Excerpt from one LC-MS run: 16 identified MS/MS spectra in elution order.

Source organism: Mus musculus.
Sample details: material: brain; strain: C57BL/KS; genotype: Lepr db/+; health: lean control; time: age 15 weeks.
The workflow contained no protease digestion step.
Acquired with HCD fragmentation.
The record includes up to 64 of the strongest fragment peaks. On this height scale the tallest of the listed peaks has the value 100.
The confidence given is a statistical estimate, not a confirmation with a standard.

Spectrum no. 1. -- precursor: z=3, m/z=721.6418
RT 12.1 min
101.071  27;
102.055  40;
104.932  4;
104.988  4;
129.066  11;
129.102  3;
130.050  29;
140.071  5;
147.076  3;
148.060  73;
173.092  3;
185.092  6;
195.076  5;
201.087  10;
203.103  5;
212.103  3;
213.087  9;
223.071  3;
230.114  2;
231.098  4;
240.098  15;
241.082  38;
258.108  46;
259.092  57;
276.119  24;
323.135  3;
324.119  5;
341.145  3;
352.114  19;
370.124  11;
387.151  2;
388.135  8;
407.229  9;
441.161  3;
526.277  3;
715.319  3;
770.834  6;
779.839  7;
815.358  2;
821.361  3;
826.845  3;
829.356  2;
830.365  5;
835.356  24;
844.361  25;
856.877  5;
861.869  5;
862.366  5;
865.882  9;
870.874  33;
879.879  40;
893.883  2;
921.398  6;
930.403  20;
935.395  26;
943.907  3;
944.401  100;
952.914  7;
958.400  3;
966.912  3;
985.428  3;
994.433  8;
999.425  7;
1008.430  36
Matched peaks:
y1 +E	148.060
y2 +Q	276.119
y15++	966.912
b2 +ET	231.098
b11++	715.319
b12++ +E	779.839
b13++ +E	844.361
b14++ +A	879.879
b15++ +E	944.401
b16++ +Q	1008.430
y1-H2O	130.050
y2-H2O	258.108
y2-NH3	259.092
y3-H2O	387.151
y3-NH3	388.135
y14-H2O++	893.883
y15-NH3++	958.400
b2-H2O	213.087
b3-H2O	341.145
b12-H2O++	770.834
b13-H2O++	835.356
b14-H2O++	870.874
b15-H2O++	935.395
b16-H2O++	999.425
a1	102.055
a2	203.103
internal EA-CO	173.092
internal EA	201.087
internal TQ-H2O	212.103
internal TQ	230.114
imm(Q)	101.071
Candidate sequences:
1. ETQQERENEREEEAEQE, 90%
Formula: C83H131N27O41
Precursor error: +1.8 ppm

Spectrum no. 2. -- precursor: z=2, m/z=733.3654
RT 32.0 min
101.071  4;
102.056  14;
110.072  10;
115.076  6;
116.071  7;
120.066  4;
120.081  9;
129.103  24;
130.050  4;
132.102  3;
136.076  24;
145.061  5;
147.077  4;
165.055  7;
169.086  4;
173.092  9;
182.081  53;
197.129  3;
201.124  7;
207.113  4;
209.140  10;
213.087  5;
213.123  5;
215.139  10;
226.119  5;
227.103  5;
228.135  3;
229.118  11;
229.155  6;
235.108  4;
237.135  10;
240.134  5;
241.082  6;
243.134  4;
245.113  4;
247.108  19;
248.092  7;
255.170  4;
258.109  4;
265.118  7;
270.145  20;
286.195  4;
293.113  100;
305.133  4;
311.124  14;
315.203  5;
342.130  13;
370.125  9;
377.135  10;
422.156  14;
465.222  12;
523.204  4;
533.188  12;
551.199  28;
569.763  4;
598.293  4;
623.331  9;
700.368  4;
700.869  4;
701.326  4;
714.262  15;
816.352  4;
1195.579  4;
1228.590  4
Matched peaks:
y1 +T	120.066
b2 +YE	293.113
b3 +E	422.156
y1-H2O	102.056
y2-H2O	173.092
b4-NH3	533.188
a2	265.118
imm(Q)	101.071
imm(Y)	136.076
Candidate sequences:
1. YEEQQIQEKVAT, 90%
Formula: C63H100N16O24
Precursor error: +4.5 ppm

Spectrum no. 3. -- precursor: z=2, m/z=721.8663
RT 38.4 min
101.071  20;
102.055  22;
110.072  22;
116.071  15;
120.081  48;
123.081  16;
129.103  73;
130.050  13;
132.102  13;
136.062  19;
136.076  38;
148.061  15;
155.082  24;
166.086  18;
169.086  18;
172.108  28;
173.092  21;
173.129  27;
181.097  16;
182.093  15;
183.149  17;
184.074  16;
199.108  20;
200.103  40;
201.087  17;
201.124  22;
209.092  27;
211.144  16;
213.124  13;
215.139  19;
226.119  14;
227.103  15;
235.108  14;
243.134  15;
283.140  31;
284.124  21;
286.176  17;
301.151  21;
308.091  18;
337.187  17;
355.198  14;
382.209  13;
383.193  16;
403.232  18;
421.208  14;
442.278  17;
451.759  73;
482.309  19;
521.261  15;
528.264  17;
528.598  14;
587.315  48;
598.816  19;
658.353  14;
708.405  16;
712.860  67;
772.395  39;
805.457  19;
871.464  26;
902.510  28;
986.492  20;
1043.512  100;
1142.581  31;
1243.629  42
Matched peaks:
y1 +L	132.102
y3 +PG	286.176
y4 +R	442.278
y6 +TD	658.353
y7 +N	772.395
y8 +V	871.464
y9 +D	986.492
y10 +G	1043.512
y11 +V	1142.581
y12 +T	1243.629
b2 +QA	200.103
b3 +T	301.151
b2-H2O	182.093
b3-H2O	283.140
b3-NH3	284.124
b4-H2O	382.209
b4-NH3	383.193
a1	101.071
a2	172.108
precursor-H2O++	712.860
Candidate sequences:
1. QATVGDVNTDRPGL, 99%
Formula: C59H99N19O23
Precursor error: +1.3 ppm

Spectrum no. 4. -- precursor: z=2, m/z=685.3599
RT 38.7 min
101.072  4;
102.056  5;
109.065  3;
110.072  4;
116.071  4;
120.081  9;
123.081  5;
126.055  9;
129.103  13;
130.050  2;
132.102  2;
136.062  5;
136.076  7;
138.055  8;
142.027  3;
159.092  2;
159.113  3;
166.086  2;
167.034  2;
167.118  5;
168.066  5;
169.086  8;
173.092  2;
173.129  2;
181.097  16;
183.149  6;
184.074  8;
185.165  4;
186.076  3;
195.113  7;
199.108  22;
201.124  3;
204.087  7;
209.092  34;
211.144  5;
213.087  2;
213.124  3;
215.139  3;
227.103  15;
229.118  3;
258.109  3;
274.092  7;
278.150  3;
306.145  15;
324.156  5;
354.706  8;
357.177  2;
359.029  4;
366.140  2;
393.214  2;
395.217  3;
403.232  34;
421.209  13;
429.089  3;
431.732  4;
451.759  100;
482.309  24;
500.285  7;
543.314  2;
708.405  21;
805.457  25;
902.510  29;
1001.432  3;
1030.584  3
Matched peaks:
y1 +L	132.102
y6	708.405
y6++	354.706
y7 +P	805.457
y7++	403.232
y8 +P	902.510
y8++	451.759
y9++ +P	500.285
b2 +EP	227.103
y2-H2O	211.144
b2-H2O	209.092
a1	102.056
a2	199.108
internal PP-CO	167.118
internal PP	195.113
Candidate sequences:
1. EPGSPPPPPREPL, 99%
Formula: C62H96N16O19
Precursor error: +1.1 ppm

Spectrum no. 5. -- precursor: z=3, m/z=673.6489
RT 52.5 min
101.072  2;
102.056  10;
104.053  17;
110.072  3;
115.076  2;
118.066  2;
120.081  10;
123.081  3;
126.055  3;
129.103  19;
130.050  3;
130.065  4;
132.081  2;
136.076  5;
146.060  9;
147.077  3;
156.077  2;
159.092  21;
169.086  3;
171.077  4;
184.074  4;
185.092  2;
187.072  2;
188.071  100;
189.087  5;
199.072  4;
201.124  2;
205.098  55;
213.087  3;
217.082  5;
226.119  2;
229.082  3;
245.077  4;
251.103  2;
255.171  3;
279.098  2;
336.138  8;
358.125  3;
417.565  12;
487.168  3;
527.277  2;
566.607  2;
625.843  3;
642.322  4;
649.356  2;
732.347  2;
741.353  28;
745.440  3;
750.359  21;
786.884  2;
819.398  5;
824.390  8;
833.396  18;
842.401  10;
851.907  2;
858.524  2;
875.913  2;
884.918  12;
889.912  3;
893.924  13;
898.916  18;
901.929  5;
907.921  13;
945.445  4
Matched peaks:
y1 +W	205.098
y2 +M	336.138
y13++	786.884
y15++ +TE	901.929
y16++ +S	945.445
b2 +ES	217.082
b13++	750.359
b15++ +PS	842.401
b16++ +M	907.921
b2-H2O	199.072
b13-H2O++	741.353
b15-H2O++	833.396
b16-H2O++	898.916
a1	102.056
a2	189.087
internal PS	185.092
internal DP	213.087
internal ED	245.077
imm(M)	104.053
imm(W)	159.092
Candidate sequences:
1. ESTENAPRTRLEDPSMW, 90%
Formula: C84H131N25O31S
Precursor error: +4.2 ppm

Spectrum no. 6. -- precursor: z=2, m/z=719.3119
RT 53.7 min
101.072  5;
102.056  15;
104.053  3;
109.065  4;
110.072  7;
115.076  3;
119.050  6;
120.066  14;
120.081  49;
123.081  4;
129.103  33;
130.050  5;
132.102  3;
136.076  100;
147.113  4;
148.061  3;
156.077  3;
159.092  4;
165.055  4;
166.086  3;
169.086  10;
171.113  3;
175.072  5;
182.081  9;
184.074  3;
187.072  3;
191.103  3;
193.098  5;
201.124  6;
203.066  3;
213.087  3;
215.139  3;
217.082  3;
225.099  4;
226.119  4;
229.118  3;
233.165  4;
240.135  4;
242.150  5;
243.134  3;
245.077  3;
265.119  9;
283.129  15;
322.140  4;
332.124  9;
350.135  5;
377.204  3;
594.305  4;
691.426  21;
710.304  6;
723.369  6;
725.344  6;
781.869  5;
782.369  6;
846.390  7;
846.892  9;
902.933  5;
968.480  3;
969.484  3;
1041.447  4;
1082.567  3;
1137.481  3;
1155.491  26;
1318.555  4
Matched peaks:
y1 +T	120.066
y2 +Y	283.129
b5	594.305
b6 +M	725.344
b7 +G	782.369
b10 +GSD	1041.447
b12 +GG	1155.491
b13 +Y	1318.555
y1-H2O	102.056
y2-H2O	265.119
y3-H2O	322.140
b12-H2O	1137.481
precursor-H2O++	710.304
internal SD-CO	175.072
internal SD	203.066
imm(M)	104.053
imm(F)	120.081
imm(Y)	136.076
Candidate sequences:
1. KGNFFMGGSDGGYT, 90%
Formula: C63H88N16O21S
Precursor error: +4.3 ppm

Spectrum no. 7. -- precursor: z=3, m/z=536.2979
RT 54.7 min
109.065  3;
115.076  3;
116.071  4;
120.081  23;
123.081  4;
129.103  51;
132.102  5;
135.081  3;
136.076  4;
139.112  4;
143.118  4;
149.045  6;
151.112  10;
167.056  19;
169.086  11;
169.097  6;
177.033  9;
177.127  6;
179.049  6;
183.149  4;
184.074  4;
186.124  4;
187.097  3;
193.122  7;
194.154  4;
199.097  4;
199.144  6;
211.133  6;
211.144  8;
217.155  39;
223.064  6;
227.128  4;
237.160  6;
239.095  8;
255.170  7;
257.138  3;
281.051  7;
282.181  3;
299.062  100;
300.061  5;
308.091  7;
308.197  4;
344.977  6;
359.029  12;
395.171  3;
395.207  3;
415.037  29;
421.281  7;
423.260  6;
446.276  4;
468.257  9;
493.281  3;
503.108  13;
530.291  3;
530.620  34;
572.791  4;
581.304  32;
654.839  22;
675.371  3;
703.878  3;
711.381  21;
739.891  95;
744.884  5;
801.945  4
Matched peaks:
y7++	468.257
y9++ +PE	581.304
y10++ +F	654.839
y11++ +L	711.381
y12++ +G	739.891
b2 +KG	186.124
b4 +LF	446.276
y9-NH3++	572.791
b2-NH3	169.097
b3-NH3	282.181
precursor-H2O+++	530.291
precursor-NH3+++	530.620
imm(F)	120.081
Candidate sequences:
1. KGLFPENFTRRLE, 90%
Formula: C73H115N21O20
Precursor error: +5.7 ppm

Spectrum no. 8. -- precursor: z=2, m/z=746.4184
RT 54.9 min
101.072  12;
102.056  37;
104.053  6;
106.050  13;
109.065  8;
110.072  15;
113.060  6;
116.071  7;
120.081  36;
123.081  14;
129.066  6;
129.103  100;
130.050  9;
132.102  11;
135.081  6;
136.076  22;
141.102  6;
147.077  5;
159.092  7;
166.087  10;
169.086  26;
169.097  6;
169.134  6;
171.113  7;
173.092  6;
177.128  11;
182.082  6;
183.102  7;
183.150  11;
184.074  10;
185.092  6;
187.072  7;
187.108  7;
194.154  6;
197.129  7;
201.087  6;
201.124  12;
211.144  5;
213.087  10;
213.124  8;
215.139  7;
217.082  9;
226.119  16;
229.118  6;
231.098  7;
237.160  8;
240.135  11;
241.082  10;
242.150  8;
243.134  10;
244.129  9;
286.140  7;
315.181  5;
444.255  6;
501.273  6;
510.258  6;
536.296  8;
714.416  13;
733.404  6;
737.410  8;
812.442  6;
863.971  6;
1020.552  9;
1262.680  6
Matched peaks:
y6	733.404
y9 +SSI	1020.552
y11 +LE	1262.680
y2-CH4SO	215.139
b2-NH3	213.124
precursor-CH4SO++	714.416
precursor-H2O++	737.410
imm(Q)	101.072
imm(E)	102.056
imm(M)	104.053
Candidate sequences:
1. KTLESSIQGLRIM[Oxidation], 90%
Formula: C63H114N18O21S
Precursor error: +6.4 ppm

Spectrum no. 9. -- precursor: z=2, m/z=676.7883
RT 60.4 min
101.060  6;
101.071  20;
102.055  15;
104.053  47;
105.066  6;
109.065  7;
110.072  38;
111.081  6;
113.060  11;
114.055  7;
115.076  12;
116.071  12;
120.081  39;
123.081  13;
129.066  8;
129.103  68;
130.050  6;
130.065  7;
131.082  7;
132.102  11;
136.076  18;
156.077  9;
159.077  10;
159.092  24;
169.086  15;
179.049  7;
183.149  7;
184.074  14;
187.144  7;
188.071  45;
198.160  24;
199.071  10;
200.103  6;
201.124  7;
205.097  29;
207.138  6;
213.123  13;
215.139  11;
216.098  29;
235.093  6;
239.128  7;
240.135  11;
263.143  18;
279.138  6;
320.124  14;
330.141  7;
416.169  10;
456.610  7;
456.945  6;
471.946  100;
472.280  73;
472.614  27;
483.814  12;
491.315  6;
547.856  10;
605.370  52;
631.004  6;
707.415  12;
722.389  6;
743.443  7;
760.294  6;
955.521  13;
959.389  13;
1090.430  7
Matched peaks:
y1 +L	132.102
y2 +M	263.143
b2 +SQ	216.098
b3 +N	330.141
b7	760.294
b9 +AQ	959.389
b10 +M	1090.430
b2-NH3	199.071
imm(Q)	101.071
imm(M)	104.053
Candidate sequences:
1. SQNPDM[Oxidation]AAQMML, 90%
Formula: C53H89N15O20S3
Precursor error: +3.7 ppm

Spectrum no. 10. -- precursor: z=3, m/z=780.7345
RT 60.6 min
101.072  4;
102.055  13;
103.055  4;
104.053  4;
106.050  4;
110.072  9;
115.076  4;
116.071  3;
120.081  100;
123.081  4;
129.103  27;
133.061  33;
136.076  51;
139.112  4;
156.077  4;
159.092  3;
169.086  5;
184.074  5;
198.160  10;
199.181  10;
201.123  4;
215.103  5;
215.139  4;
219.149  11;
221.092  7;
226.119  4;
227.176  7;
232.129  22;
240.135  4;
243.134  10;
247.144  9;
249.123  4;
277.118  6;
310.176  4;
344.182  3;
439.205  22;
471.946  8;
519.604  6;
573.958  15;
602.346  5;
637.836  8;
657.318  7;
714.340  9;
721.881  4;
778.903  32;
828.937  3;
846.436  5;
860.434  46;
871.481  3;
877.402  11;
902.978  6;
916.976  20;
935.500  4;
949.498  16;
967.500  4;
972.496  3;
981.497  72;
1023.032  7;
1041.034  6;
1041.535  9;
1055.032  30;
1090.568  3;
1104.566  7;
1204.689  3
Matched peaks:
y1 +N	133.061
y2 +V	232.129
b12++	637.836
b14++ +PA	721.881
b15++ +N	778.903
b16++ +Y	860.434
b17++ +I	916.976
b18++ +E	981.497
b19++ +F	1055.032
b20++ +V	1104.566
y2-NH3	215.103
b3-H2O	240.135
b18-H2O++	972.496
internal TV	201.123
internal IE-CO	215.139
internal FV-CO	219.149
internal IE	243.134
internal FV	247.144
internal EF-CO	249.123
internal EF	277.118
imm(Q)	101.072
imm(E)	102.055
imm(M)	104.053
imm(F)	120.081
imm(Y)	136.076
Candidate sequences:
1. GTVQRTGRTGM[Oxidation]LPANYIEFVN, 90%
Formula: C101H162N30O32S
Precursor error: +5.3 ppm

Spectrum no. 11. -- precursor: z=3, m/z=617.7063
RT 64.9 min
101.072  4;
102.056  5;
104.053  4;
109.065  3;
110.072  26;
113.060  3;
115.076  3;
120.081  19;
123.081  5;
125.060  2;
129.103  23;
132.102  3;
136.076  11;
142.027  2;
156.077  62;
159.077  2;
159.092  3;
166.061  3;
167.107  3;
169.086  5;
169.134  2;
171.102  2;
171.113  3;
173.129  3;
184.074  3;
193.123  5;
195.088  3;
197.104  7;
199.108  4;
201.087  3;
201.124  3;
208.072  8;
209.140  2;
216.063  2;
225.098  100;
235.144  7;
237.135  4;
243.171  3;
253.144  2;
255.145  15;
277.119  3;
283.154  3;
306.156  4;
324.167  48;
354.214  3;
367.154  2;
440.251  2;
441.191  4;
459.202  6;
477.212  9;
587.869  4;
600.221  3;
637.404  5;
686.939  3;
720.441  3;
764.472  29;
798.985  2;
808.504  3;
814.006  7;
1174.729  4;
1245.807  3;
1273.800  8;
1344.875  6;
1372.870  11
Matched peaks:
y1 +H	156.077
y2 +V	255.145
y3 +V	354.214
y7	720.441
y14++	764.472
y15++ +V	814.006
b2 +SH	225.098
b3 +V	324.167
b15++	798.985
y2-H2O	237.135
b3-H2O	306.156
a2	197.104
internal GL	171.113
internal PT	199.108
internal PTLQ	440.251
imm(Q)	101.072
imm(H)	110.072
Candidate sequences:
1. SHVPTLQVLRPGLVVVH, 90%
Formula: C85H143N25O21
Precursor error: +4.3 ppm

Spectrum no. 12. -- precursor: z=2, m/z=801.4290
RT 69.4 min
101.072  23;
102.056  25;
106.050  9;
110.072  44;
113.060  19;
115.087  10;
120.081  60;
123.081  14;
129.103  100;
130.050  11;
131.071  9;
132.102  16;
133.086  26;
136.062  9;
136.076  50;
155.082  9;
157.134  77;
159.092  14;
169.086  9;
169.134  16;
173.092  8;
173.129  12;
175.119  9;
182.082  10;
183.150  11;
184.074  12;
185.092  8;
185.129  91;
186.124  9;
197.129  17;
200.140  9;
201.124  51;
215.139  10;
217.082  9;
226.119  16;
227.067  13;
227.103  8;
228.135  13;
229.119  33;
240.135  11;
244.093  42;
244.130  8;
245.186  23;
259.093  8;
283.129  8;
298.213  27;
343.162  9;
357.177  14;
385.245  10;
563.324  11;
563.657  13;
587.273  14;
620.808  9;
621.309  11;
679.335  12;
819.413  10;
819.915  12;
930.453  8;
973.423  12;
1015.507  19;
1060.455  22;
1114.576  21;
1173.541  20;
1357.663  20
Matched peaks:
y1 +L	132.102
y2 +L	245.186
b2 +AI	185.129
b3 +L	298.213
b4 +S	385.245
b10	1015.507
b11 +V	1114.576
b13 +QD	1357.663
b13++	679.335
a2	157.134
internal ENV	343.162
internal QDL	357.177
imm(Q)	101.072
imm(E)	102.056
Candidate sequences:
1. AILSGDKSENVQDLL, 99%
Formula: C68H116N18O26
Precursor error: +7.9 ppm

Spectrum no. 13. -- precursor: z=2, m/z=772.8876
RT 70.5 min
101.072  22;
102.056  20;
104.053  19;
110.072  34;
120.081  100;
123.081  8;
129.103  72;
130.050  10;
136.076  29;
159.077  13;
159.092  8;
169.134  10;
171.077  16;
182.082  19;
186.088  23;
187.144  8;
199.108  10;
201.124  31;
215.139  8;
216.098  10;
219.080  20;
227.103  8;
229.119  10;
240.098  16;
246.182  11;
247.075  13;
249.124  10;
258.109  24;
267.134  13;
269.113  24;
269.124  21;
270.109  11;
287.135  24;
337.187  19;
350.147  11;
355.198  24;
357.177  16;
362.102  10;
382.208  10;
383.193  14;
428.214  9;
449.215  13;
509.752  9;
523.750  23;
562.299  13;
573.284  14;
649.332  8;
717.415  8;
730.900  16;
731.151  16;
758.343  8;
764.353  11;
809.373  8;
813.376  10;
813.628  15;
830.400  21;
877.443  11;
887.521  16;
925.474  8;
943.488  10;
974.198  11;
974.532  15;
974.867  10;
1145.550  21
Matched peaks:
y1 +Y	182.082
y2 +S	269.113
y7	830.400
y8 +L	943.488
y10 +SD	1145.550
y10++	573.284
b2 +QG	186.088
b3 +T	287.135
y8-H2O	925.474
b3-H2O	269.124
b3-NH3	270.109
b4-H2O	382.208
b4-NH3	383.193
b10-H2O++	523.750
a1	101.072
internal PDH	350.147
internal PDHV	449.215
internal PDHVL	562.299
internal PDHVLS	649.332
imm(H)	110.072
imm(Y)	136.076
Candidate sequences:
1. QGTISDLPDHVLSY, 99%
Formula: C68H105N17O24
Precursor error: +5.7 ppm

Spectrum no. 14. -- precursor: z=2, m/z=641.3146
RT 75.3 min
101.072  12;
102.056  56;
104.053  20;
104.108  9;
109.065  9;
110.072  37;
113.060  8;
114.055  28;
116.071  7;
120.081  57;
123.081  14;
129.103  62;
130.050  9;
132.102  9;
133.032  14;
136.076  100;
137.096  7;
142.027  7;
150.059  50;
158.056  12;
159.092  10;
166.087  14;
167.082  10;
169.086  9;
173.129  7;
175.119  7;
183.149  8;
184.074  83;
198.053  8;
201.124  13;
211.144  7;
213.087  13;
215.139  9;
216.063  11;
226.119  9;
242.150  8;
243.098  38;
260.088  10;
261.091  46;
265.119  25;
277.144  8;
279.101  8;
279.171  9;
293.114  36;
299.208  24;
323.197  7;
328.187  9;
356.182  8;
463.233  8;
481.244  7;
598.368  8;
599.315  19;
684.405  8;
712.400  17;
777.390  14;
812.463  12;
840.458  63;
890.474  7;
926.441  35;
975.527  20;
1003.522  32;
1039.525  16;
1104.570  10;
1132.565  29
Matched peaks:
y1 +M	150.059
y2 +E	279.101
y7	926.441
y8 +I	1039.525
b1 +[Acetyl]-A	114.055
b2 +E	243.098
b3 +I	356.182
b5 +SR	599.315
b6 +I	712.400
b7 +Q	840.458
b8 +Y	1003.522
b9 +E	1132.565
y2-H2O	261.091
a3	328.187
a6	684.405
a7	812.463
a8	975.527
a9	1104.570
internal IS-CO	173.129
internal IS	201.124
internal IQ	242.150
internal YE-CO	265.119
internal YE	293.114
imm(Q)	101.072
imm(E)	102.056
imm(M)	104.053
imm(Y)	136.076
Candidate sequences:
1. [Acetyl]-AEISRIQYEM, 99%
Formula: C55H88N14O19S
Precursor error: +5.9 ppm

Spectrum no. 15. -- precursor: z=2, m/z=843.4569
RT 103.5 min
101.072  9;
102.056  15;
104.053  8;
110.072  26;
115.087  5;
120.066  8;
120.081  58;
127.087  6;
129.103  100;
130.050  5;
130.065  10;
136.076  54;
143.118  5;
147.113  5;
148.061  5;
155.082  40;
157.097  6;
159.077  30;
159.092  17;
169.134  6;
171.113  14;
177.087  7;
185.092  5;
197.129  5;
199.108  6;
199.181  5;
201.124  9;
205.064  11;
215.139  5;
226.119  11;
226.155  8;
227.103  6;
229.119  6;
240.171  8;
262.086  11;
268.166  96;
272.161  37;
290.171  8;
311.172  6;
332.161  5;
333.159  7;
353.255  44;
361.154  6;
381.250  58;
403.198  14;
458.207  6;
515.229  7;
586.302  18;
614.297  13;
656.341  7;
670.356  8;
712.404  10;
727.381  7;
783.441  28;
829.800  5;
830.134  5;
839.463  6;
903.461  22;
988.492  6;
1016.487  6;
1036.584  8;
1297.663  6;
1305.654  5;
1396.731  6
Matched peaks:
y1 +T	120.066
y2 +G	177.087
y3 +L	290.171
y10	903.461
y14	1305.654
b2 +PG	155.082
b3 +L	268.166
b4 +I	381.250
b7 +PSF	712.404
b8 +A	783.441
b11 +PGV	1036.584
b14 +GM[Oxidation]G	1297.663
b15 +V	1396.731
y1-H2O	102.056
y2-H2O	159.077
y3-H2O	272.161
y10-CH4SO	839.463
a2	127.087
a3	240.171
a4	353.255
internal GV-CO	129.103
internal GL-CO	143.118
internal GV	157.097
internal GL	171.113
internal PS	185.092
internal GM[Oxidation]	205.064
internal APG	226.119
internal GM[Oxidation]G	262.086
internal PGVG	311.172
internal PSF	332.161
internal GVGM[Oxidation]	361.154
internal PSFA	403.198
internal PGVGM[Oxidation]	458.207
internal PGVGM[Oxidation]G	515.229
imm(M)	104.053
imm(F)	120.081
Candidate sequences:
1. PGLIPSFAPGVGM[Oxidation]GVLGT, 99%
Formula: C77H124N18O22S
Precursor error: +8.0 ppm

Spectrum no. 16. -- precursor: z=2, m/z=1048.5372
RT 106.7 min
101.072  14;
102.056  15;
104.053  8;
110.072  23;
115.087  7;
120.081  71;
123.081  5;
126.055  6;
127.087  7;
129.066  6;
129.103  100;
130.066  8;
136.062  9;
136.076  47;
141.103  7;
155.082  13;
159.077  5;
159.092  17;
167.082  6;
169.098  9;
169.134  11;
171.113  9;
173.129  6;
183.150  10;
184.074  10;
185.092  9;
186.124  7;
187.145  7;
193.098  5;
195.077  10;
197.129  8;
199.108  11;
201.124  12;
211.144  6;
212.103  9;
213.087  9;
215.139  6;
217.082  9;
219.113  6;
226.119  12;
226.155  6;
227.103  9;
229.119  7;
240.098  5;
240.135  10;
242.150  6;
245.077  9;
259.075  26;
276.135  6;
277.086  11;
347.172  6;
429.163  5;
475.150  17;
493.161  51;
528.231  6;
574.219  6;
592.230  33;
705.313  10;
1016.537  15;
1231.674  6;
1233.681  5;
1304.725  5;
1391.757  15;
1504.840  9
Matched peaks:
y12	1233.681
y13 +A	1304.725
y14 +S	1391.757
y15 +L	1504.840
b2 +[Acetyl]-SM[Oxidation]	277.086
b4 +TD	493.161
b5 +V	592.230
b6 +L	705.313
b2-CH4SO	213.087
b2-H2O	259.075
b4-CH4SO	429.163
b4-H2O	475.150
b5-CH4SO	528.231
b5-H2O	574.219
a1	102.056
precursor-CH4SO++	1016.537
internal AIG	242.150
internal GAF	276.135
internal GAFA	347.172
imm(M)	104.053
imm(F)	120.081
Candidate sequences:
1. [Acetyl]-SM[Oxidation]TDVLSAEDIKKAIGAFAA, 90%
Formula: C91H150N22O32S
Precursor error: +4.4 ppm